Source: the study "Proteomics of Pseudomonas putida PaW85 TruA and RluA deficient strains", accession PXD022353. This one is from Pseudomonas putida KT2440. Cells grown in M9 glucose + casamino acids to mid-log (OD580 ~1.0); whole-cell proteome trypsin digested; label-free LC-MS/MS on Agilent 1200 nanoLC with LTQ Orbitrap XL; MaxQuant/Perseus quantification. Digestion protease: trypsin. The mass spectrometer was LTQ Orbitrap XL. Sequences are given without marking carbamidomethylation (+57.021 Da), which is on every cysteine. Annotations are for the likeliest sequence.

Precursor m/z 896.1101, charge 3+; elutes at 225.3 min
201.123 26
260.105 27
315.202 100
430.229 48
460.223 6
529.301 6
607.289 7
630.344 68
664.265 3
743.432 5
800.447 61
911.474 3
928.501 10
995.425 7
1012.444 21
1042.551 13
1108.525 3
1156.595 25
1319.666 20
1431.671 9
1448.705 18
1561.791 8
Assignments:
- 315.202: y3
- 430.229: y4
- 529.301: y5
- 630.344: y6
- 743.432: y7
- 800.447: y8
- 928.501: y9
- 1042.551: y10
- 1156.595: y11
- 1319.666: y12
- 1448.705: y13
- 1561.791: y14
- 201.123: b2
- 460.223: b4
- 607.289: b5
- 1012.444: b9
- 911.474: y9-NH3
- 1431.671: y13-NH3
- 995.425: b9-NH3
- 1108.525: b10-NH3
- 260.105: int MQ
Peptide call: SLMQFYGNALLEYNNQGITVDPAK, 99%
Molecular formula: C120H184N30O38S
Calculated mass: 2685.3109 Da
Error: -0.9 ppm
Matched intensity: 99%
Observed mass: 2685.308 Da
Order not fixed by the main ion series: S1-L2, M3-Q4, Y6-A9, P22-K24